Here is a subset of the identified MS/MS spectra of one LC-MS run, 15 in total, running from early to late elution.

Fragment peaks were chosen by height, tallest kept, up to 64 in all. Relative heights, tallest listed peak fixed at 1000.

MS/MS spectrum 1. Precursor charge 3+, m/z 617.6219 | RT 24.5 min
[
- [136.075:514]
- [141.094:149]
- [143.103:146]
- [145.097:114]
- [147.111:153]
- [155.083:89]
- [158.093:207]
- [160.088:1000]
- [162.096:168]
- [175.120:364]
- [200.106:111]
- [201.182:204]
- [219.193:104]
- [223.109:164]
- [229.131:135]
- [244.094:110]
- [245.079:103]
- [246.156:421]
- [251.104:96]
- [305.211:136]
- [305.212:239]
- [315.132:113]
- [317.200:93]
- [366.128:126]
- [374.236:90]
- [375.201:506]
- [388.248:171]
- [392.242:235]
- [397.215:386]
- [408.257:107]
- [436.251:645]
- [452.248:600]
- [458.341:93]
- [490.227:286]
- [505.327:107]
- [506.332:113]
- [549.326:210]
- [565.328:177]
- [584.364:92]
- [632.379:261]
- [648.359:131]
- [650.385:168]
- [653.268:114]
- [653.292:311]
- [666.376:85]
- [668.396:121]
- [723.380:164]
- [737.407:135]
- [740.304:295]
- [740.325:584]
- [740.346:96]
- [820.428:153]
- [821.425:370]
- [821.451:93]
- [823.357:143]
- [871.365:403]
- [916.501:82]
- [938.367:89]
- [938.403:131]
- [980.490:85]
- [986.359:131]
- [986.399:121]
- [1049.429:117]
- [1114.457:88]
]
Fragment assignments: 136.075: imm. Y, 158.093: y1-NH3, 175.120: y1, 229.131: y2-NH3, 246.156: y2, 305.212: intact tag, 315.132: int(AQD), 366.128: int(SYD), 375.201: y3, 452.248: b1, 490.227: y4, 565.328: b2, 648.359: b3-H2O, 653.292: y5, 666.376: b3, 737.407: b4, 740.325: y6, 871.365: y7, 980.490: b6, 986.399: y8, 1114.457: y9
Sequence: [+304.2054]-M[+15.9949]LTAQDMSYDEAR (confidence 0.99)
Molecular formula: C69[13C]7H123N20[15N]O28S2; Intensity explained: 42%; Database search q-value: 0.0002

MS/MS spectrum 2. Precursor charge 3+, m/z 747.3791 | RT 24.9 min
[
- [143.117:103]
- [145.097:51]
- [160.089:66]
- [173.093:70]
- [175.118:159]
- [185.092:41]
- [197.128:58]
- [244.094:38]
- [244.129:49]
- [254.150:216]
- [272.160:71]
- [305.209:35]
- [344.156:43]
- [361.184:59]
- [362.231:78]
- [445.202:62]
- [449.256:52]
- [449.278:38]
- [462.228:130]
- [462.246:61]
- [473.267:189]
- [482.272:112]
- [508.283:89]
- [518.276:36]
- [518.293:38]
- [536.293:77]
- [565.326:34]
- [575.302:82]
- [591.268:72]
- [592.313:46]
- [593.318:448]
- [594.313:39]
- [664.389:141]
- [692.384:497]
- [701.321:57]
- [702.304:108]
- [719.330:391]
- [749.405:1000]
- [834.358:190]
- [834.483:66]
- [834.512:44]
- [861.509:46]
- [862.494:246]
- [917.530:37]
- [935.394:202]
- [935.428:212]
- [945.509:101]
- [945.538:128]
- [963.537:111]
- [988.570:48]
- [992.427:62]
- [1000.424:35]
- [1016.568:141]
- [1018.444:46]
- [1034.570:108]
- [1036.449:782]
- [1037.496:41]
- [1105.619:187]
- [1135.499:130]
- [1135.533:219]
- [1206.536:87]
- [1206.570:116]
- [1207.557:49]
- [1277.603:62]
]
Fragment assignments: 145.097: int(TA-CO), 173.093: int(TA), 175.118: y1, 244.094: int(DQ), 244.129: int(SGV), 254.150: int(GLT-H2O), 272.160: int(GLT), 305.209: intact tag, 344.156: y3-NH3, 361.184: y3, 362.231: b1, 445.202: y4-NH3, 462.228: y4, 518.293: b3-H2O, 536.293: b3, 565.326: a4, 575.302: b4-H2O, 591.268: y5, 593.318: b4, 664.389: a5, 692.384: b5, 701.321: y6-H2O, 702.304: y6-NH3, 719.330: y6, 749.405: b6, 834.358: y7, 862.494: b7, 935.394: y8, 945.538: b8-H2O, 963.537: b8, 1016.568: b9-H2O, 1018.444: y9-H2O, 1034.570: b9, 1036.449: y9, 1105.619: b10, 1135.533: y10, 1206.570: y11, 1277.603: y12
Sequence: [+304.2054]-GSSGVGLTAAVTTDQETGER (confidence 0.99)
Molecular formula: C84[13C]7H154N27[15N]O37; Intensity explained: 78%; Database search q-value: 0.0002

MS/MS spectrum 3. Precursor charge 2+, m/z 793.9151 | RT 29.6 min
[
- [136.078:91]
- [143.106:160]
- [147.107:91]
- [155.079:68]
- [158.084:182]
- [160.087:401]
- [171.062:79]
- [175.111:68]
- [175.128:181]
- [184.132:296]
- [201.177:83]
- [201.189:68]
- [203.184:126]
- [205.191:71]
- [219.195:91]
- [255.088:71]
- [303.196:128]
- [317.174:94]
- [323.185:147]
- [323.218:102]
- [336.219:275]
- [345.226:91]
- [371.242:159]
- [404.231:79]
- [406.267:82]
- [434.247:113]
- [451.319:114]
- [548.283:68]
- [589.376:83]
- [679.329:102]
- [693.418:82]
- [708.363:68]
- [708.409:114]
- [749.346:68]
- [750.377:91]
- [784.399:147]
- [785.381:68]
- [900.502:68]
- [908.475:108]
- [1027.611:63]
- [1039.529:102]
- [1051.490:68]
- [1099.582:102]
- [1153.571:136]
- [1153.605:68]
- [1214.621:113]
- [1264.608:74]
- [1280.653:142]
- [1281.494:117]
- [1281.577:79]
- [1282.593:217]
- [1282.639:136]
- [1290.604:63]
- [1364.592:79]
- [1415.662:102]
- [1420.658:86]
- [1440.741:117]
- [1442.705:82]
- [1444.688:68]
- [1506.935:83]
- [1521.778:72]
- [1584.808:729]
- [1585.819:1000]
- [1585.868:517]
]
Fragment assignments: 136.078: imm. Y, 345.226: y3, 406.267: a1, 434.247: b1, 679.329: b3, 750.377: b4, 908.475: y8, 1039.529: y9, 1153.571: y10, 1282.593: b9-NH3
Sequence: [+304.2054]-ENMAYTVEGIR (confidence 0.90)
Molecular formula: C61[13C]7H111N18[15N]O22S; Intensity explained: 13%; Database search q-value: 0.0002

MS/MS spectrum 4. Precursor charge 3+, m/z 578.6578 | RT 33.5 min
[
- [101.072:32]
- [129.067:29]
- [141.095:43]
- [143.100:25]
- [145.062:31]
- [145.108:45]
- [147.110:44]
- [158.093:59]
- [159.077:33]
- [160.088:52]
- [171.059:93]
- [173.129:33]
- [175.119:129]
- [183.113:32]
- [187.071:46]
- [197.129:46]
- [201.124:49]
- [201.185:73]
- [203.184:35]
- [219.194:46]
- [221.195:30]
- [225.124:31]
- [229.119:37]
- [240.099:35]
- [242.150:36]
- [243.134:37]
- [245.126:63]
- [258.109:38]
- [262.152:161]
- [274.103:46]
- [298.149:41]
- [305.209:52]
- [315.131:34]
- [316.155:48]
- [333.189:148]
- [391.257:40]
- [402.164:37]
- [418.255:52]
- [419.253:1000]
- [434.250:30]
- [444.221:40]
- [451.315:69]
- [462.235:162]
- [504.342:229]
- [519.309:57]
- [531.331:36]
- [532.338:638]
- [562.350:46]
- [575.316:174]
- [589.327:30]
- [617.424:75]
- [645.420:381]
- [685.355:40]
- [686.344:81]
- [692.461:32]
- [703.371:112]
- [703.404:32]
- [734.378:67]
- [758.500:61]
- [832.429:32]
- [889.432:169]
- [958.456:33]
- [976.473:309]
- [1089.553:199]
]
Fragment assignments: 101.072: imm. Q, 145.062: int(SG), 158.093: y1-NH3, 159.077: int(AS), 173.129: int(LS-CO), 175.119: y1, 183.113: int(LS-H2O), 187.071: int(GE), 201.124: int(LS), 225.124: int(LE-H2O), 240.099: int(EQ-H2O), 242.150: int(QL), 243.134: int(LE), 245.126: y2-NH3, 258.109: int(EQ), 262.152: y2, 274.103: int(SGE), 315.131: int(GEQ), 316.155: y3-NH3, 333.189: y3, 391.257: a1, 402.164: int(SGEQ), 419.253: b1, 444.221: y4-H2O, 462.235: y4, 504.342: a2, 532.338: b2, 575.316: y5, 617.424: a3, 645.420: b3, 685.355: y6-H2O, 686.344: y6-NH3, 703.371: y6, 758.500: b4, 832.429: y7, 889.432: y8, 958.456: y9-H2O, 976.473: y9, 1089.553: y10
Sequence: [+304.2054]-NLLLSGEQLEASR (confidence 0.99)
Molecular formula: C67[13C]7H128N21[15N]O25; Intensity explained: 81%; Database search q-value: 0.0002

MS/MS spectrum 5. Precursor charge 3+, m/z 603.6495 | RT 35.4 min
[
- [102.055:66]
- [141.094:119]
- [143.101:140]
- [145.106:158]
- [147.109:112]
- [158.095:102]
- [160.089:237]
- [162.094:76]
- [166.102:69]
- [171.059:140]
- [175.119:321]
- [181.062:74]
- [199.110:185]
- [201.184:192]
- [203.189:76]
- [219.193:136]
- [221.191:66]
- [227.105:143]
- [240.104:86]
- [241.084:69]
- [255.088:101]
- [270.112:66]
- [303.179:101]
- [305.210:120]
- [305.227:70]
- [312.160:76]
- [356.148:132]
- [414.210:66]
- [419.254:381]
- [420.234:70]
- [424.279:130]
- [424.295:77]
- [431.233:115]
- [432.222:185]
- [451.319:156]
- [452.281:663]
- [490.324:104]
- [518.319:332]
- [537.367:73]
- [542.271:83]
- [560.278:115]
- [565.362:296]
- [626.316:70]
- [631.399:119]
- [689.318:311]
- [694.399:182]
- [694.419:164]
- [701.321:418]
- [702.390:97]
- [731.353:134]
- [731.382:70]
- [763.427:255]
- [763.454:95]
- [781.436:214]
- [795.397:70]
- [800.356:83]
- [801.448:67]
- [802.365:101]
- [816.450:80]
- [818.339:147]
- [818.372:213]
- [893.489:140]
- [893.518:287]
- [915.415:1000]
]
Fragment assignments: 102.055: imm. E, 158.095: y1-NH3, 175.119: y1, 303.179: y2, 305.210: intact tag, 414.210: y3-NH3, 424.279: a1, 431.233: y3, 452.281: b1, 537.367: a2, 542.271: y4-H2O, 560.278: y4, 565.362: b2, 689.318: y5, 694.399: b3, 763.427: b4-H2O, 781.436: b4, 800.356: y6-H2O, 818.372: y6, 915.415: y7
Sequence: [+304.2054]-FLESLPEEEQQR (confidence 0.99)
Molecular formula: C72[13C]7H125N20[15N]O27; Intensity explained: 43%; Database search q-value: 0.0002

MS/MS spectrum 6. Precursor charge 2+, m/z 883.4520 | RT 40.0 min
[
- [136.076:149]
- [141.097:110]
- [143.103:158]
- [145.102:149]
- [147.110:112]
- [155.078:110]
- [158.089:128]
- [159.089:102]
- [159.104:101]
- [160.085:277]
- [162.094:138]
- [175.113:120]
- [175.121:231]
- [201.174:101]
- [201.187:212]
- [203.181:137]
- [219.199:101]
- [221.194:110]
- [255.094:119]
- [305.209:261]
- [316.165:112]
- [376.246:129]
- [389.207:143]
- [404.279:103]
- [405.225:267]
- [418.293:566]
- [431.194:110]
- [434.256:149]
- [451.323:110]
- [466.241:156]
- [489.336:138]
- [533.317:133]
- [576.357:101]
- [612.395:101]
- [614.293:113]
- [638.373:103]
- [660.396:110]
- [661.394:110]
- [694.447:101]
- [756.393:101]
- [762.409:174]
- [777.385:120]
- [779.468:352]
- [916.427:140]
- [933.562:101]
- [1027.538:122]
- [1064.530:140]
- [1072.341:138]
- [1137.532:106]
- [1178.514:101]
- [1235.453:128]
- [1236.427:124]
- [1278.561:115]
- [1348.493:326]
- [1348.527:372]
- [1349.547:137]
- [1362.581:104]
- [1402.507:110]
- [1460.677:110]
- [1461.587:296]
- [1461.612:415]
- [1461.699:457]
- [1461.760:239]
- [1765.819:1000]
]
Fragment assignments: 136.076: imm. Y, 175.121: y1, 376.246: b1, 466.241: y3, 489.336: b2, 916.427: y7, 1178.514: y9
Sequence: [+304.2054]-ALVFDSTFDQYR (confidence 0.90)
Molecular formula: C74[13C]7H120N19[15N]O24; Intensity explained: 9%; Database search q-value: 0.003

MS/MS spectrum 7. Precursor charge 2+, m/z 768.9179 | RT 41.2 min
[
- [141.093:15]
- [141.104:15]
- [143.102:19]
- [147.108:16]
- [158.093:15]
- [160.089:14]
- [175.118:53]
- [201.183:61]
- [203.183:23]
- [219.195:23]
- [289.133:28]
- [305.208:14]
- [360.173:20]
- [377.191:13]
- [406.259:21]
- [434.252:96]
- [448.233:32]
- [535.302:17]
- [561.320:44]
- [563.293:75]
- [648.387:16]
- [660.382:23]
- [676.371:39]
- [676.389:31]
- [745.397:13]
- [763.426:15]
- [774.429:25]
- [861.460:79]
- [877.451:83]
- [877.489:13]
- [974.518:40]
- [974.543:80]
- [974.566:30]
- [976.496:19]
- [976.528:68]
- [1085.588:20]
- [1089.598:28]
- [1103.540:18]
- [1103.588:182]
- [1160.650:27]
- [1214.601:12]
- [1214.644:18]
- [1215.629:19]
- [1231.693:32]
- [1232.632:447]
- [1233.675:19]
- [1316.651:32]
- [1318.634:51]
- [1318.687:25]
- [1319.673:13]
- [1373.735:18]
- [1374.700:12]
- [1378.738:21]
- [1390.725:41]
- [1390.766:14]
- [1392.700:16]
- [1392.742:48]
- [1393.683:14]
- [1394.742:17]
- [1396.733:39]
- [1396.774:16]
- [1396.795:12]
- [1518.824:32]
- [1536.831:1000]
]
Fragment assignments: 158.093: y1-NH3, 175.118: y1, 289.133: y2-NH3, 360.173: y3-NH3, 377.191: y3, 406.259: a1, 434.252: b1, 448.233: y4, 535.302: a2, 561.320: y5, 563.293: b2, 648.387: a3, 660.382: y6, 676.389: b3, 745.397: b4-H2O, 763.426: b4, 774.429: y7, 861.460: y8, 877.451: b5, 974.543: y9, 976.528: b6, 1085.588: y10-H2O, 1089.598: b7, 1103.588: y10, 1160.650: b8, 1214.644: b9-NH3, 1231.693: b9, 1536.831: precursor
Sequence: [+304.2054]-EELSNVLAAMR (confidence 0.99)
Molecular formula: C58[13C]7H113N18[15N]O21S; Intensity explained: 63%; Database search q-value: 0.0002

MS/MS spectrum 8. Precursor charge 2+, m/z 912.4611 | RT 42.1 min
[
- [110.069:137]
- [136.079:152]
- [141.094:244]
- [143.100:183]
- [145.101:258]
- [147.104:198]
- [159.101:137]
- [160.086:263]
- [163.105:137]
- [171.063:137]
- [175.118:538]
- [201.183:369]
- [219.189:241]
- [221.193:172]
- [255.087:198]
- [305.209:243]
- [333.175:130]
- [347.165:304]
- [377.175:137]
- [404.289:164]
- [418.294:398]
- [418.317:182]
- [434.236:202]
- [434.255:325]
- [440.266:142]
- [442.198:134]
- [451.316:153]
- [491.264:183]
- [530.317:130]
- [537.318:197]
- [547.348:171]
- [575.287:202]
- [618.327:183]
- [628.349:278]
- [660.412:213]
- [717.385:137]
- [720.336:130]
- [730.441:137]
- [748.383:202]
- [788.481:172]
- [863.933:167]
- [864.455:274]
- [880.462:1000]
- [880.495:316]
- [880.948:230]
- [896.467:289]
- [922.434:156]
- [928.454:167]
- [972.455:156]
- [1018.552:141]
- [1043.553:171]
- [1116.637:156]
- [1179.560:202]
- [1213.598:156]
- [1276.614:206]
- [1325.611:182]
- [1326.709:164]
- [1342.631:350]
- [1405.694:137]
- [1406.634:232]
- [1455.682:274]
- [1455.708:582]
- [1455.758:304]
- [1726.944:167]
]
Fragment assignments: 175.118: y1, 418.294: b1, 434.236: y4, 717.385: y7-CH4SO, 864.455: y8-CH4SO, 880.462: precursor-CH4SO²⁺, 896.467: b5, 928.454: y8, 1342.631: y12-CH4SO, 1406.634: y12
Sequence: [+304.2054]-LSFEDFVTM[+15.9949]TASR (confidence 0.90)
Molecular formula: C73[13C]7H126N19[15N]O26S; Intensity explained: 25%; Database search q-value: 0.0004

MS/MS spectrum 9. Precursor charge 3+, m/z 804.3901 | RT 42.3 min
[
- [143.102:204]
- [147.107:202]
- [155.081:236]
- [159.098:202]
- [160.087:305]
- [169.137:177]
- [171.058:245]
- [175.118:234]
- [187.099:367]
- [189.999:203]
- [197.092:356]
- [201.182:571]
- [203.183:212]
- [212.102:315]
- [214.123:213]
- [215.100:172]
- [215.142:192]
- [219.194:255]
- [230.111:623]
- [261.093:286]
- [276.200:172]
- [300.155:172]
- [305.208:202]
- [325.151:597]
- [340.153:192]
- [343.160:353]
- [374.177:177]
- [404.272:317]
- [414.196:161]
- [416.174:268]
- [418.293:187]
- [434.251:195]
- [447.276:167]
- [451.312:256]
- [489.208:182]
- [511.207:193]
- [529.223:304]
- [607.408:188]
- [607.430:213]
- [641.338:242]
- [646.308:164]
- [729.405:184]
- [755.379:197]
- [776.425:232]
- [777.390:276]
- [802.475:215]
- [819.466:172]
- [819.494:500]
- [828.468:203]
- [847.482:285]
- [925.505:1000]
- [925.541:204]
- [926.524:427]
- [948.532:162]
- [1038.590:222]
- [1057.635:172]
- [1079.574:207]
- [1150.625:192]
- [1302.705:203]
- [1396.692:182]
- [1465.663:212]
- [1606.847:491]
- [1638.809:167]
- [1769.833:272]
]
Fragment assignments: 197.092: b2-H2O, 215.100: b2, 300.155: int(ADL), 305.208: intact tag, 325.151: b3-H2O, 343.160: b3, 414.196: b4, 416.174: int(TQAD), 451.312: y1, 511.207: b5-H2O, 529.223: b5, 607.430: y2, 641.338: y8²⁺, 755.379: y10²⁺, 802.475: y4-NH3, 819.494: y4, 948.532: y5, 1079.574: y6, 1150.625: y7, 1396.692: y9, 1638.809: y11, 1769.833: y12
Sequence: [+42.0106]-ATQADLMELDMAMEPDRK[+304.2054] (confidence 0.99)
Molecular formula: C93[13C]7H167N26[15N]O35S3; Intensity explained: 33%; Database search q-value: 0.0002

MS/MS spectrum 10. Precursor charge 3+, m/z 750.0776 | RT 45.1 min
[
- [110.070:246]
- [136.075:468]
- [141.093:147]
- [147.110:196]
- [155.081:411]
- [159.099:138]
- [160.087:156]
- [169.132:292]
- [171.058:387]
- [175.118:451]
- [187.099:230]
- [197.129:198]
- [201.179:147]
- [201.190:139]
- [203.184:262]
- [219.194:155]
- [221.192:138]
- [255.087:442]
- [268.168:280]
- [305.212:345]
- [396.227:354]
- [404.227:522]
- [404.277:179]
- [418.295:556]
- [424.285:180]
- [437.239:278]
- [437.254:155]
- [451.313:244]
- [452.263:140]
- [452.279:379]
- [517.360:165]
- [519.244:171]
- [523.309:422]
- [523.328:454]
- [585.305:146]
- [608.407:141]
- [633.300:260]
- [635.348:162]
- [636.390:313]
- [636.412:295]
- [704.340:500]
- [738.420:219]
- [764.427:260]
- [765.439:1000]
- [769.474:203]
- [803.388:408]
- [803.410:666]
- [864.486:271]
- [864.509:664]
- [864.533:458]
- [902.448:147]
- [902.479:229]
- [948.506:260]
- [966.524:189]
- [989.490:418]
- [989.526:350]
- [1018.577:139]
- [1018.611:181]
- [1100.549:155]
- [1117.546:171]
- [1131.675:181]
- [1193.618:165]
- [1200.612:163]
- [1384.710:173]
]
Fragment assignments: 175.118: y1, 305.212: intact tag, 404.227: y4, 424.285: a1, 452.279: b1, 519.244: y5, 523.309: b2, 608.407: a3, 633.300: y6, 636.412: b3, 704.340: y7, 765.439: b4, 803.410: y8, 864.509: b5, 902.479: y9, 989.490: y10, 1018.577: b7, 1100.549: y11-NH3, 1117.546: y11, 1131.675: b8, 1384.710: y14
Sequence: [+304.2054]-FALEVPGLQSVVANDASAR (confidence 0.99)
Molecular formula: C92[13C]7H162N27[15N]O31; Intensity explained: 41%; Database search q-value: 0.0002

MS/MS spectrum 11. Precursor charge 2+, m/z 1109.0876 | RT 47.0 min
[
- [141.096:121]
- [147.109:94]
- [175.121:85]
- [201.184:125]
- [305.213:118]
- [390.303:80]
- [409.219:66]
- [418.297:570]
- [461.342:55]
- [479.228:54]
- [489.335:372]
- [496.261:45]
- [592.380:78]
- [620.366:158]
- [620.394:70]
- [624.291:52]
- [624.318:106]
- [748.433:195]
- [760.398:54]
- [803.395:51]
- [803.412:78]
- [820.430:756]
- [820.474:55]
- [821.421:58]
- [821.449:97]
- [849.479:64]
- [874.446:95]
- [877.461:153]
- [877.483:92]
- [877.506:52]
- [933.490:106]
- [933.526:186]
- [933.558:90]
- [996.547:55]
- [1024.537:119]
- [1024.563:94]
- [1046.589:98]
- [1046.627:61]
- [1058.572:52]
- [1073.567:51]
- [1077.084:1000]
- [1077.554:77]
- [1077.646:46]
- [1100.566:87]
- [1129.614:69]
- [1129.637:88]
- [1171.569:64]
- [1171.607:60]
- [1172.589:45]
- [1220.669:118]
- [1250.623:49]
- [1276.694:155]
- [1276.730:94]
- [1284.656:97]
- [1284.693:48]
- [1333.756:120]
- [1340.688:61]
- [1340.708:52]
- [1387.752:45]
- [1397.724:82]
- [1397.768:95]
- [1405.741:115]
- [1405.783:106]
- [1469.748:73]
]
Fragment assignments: 175.121: y1, 305.213: intact tag, 390.303: a1, 409.219: y3, 418.297: b1, 461.342: a2, 479.228: y4-NH3, 489.335: b2, 496.261: y4, 592.380: a3, 620.366: b3, 624.318: y6, 748.433: b4, 803.412: y8-NH3, 820.430: y8, 849.479: a5, 877.483: b5, 933.526: y9, 996.547: a6, 1024.537: b6, 1046.589: y10, 1077.084: precursor-CH4SO²⁺, 1100.566: precursor-NH3²⁺, 1129.637: y11-CH4SO, 1171.569: b7, 1220.669: b8-CH4SO, 1284.656: b8, 1333.756: b9-CH4SO, 1340.708: y12, 1397.768: b9, 1405.741: y13-CH4SO, 1469.748: y13
Sequence: [+304.2054]-LAMQEFM[+15.9949]ILPVGASSFR (confidence 0.99)
Molecular formula: C93[13C]7H161N24[15N]O27S2; Intensity explained: 68%; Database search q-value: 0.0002

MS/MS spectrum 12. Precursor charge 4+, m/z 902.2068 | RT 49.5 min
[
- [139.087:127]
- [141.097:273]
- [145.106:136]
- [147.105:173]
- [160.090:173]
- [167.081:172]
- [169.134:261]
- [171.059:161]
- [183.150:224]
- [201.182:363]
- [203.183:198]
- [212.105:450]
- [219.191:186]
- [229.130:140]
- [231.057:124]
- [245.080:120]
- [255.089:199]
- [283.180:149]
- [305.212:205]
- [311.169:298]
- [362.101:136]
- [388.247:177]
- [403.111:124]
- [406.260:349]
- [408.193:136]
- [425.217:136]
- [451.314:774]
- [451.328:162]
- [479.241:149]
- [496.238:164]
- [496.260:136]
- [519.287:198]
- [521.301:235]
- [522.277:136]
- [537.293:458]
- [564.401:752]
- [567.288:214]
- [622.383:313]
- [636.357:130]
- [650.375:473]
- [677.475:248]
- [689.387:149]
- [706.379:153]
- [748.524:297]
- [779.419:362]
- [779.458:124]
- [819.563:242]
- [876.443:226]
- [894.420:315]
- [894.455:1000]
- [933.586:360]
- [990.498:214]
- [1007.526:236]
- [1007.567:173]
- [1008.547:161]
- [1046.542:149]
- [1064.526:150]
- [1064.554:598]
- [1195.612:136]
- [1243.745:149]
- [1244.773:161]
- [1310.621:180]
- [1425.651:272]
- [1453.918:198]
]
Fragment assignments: 305.212: intact tag, 311.169: int(PNV), 362.101: int(MDD), 403.111: int(GDDD), 406.260: b1, 451.314: y1, 519.287: b2-H2O, 521.301: int(PLPNV), 537.293: b2, 564.401: y2, 567.288: int(PNVNAA), 622.383: y9²⁺, 650.375: b3, 677.475: y3, 748.524: y4, 779.419: b4, 819.563: y5, 876.443: b5-H2O, 894.455: b5, 933.586: y6, 1007.526: b6, 1046.542: b7-H2O, 1064.554: b7, 1195.612: b8, 1243.745: y9, 1310.621: b9, 1425.651: b10, 1453.918: y11
Sequence: [+304.2054]-TMLEDLGMDDEGDDDPVPLPNVNAAILK[+304.2054] (confidence 0.99)
Molecular formula: C141[13C]14H253N37[15N]2O54S2; Intensity explained: 58%; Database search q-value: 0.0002

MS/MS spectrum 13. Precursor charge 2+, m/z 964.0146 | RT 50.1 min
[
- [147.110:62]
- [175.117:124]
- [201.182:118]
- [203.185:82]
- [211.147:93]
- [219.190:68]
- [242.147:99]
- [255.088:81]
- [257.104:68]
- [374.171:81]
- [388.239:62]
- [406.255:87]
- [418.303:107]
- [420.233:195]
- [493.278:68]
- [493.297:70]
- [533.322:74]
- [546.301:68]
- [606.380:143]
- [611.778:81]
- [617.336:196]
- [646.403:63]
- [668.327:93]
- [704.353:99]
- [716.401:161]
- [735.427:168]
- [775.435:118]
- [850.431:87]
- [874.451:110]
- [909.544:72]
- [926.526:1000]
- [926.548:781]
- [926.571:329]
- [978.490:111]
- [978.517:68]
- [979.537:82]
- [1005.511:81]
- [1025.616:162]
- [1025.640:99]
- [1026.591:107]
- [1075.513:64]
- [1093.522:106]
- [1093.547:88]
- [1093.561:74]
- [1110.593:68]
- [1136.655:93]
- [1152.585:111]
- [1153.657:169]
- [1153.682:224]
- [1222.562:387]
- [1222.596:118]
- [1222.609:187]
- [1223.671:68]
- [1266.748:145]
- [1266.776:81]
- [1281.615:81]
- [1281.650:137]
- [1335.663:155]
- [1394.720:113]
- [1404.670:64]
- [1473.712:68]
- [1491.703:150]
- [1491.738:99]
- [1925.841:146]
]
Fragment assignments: 175.117: y1, 420.233: b1, 533.322: b2, 646.403: b3, 775.435: b4, 979.537: b6, 1005.511: y9, 1110.593: b7, 1152.585: y10, 1223.671: b8, 1281.615: y11, 1394.720: y12
Sequence: [+304.2054]-DLIEFGMIPEFVGR (confidence 0.90)
Molecular formula: C82[13C]7H139N20[15N]O24S; Intensity explained: 13%; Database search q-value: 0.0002

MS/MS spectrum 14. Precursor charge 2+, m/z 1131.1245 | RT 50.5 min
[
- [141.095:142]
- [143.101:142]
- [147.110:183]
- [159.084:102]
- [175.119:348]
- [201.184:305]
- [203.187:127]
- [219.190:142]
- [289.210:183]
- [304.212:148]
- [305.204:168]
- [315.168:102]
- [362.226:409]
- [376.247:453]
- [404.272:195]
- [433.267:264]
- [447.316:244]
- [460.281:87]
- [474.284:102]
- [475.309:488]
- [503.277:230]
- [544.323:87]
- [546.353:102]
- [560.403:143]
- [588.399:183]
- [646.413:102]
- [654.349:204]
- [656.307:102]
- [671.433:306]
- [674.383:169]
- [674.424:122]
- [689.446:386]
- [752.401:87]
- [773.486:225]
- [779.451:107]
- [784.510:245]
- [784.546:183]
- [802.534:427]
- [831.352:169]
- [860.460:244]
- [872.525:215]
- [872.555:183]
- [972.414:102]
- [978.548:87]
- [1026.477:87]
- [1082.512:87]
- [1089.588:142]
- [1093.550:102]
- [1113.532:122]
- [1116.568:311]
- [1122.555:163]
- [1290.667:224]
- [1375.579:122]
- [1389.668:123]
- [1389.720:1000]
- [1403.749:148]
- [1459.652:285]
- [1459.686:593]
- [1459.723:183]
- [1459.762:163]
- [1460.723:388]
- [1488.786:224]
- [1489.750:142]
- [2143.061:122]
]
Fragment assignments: 175.119: y1, 433.267: b1, 546.353: b2, 646.413: a3, 674.424: b3, 773.486: b4, 860.460: y7, 872.555: b5, 1389.720: y12, 1488.786: y13
Sequence: [+304.2054]-QLQVVPLFGDMQIELAR (confidence 0.90)
Molecular formula: C95[13C]7H169N26[15N]O28S; Intensity explained: 21%; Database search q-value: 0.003

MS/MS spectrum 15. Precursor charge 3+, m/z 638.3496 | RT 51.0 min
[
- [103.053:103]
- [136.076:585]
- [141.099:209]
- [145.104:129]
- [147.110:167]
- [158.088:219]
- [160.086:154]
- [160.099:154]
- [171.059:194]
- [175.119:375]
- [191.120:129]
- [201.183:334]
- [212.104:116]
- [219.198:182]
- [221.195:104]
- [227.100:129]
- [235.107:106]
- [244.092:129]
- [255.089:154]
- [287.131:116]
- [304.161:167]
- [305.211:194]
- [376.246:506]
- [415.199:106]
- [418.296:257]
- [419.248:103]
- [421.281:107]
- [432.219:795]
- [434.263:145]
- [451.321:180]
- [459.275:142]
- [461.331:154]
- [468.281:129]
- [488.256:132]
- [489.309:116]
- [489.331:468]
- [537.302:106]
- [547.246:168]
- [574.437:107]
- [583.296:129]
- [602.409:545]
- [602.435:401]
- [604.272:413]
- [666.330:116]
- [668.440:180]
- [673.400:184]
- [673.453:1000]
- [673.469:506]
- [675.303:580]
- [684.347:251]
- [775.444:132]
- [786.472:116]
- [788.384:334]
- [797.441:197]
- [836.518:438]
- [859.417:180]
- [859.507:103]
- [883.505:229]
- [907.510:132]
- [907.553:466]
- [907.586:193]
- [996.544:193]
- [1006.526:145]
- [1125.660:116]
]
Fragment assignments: 136.076: imm. Y, 175.119: y1, 305.211: intact tag, 459.275: y4, 468.281: b1, 583.296: b2, 666.330: b3-H2O, 673.400: y6, 684.347: b3, 786.472: y7, 797.441: b4, 996.544: b6
Sequence: [+304.2054]-YDTLAQMLTLGNIR (confidence 0.99)
Molecular formula: C77[13C]7H141N22[15N]O25S; Intensity explained: 17%; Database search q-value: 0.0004

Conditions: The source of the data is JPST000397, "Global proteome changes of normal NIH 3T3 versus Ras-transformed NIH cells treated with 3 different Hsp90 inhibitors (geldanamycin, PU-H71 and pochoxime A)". Source species: Mus musculus. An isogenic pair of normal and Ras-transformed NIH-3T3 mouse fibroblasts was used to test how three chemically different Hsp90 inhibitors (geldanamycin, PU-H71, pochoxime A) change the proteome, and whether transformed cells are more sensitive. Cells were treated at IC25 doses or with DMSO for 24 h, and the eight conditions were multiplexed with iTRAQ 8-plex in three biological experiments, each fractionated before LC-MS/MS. Recorded for this sample: material: cultured fibroblast cells; time: 24 h treatment; medium: DMEM with 10% fetal bovine serum; mixed in run: normal NIH-3T3 and Ras-transformed NIH-3T3 cells treated with vehicle (DMSO), geldanamycin, PU-H71 or pochoxime A. For digestion, trypsin was used. For these measurements the instrument was TripleTOF 5600.